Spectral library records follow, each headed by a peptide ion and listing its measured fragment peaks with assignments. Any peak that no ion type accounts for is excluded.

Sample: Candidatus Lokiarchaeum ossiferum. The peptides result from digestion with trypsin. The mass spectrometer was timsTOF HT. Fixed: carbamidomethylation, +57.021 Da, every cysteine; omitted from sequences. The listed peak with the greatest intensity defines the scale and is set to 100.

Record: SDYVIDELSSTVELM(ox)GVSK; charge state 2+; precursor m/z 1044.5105
465.203	59	b4
537.264	23	y5
578.275	33	b5
650.350	28	y6
779.396	68	y7
804.343	29	b7-H2O
822.358	58	b7
878.461	23	y8
934.463	30	y17-H2O 2+
935.431	26	b8
979.518	47	y9
1022.475	56	b9
1035.516	30	p-H2O 2+
1036.020	44	p-H2O 2+ M+1
1153.582	100	y11
1266.659	51	y12
1510.740	33	y14
Estimated confidence: 99%